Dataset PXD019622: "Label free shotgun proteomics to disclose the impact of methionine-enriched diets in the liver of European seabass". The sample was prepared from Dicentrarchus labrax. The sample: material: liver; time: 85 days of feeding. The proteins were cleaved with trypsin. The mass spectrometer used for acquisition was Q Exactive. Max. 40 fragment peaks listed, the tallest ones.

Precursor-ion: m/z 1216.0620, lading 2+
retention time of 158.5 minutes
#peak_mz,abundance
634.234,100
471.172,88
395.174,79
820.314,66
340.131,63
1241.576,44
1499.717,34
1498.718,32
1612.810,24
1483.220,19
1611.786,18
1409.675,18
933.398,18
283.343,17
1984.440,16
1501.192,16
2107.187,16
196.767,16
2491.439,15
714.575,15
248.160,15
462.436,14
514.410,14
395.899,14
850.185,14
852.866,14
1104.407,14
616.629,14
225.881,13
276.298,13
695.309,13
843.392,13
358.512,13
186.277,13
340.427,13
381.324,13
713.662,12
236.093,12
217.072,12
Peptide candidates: {"C[Pyro-carbamidomethyl]PVMYWLSGLTC[Carbamidomethyl]TEQNFITK": "tentative, 40%", "another sequence or form": "tentative, 60%"}
Fragment matches: y2 (248.160), y10 (1241.576), y13 (1498.718), b3 (340.131), b4 (471.172), b5 (634.234), b6 (820.314), b7 (933.398), y13 isotope (1499.717)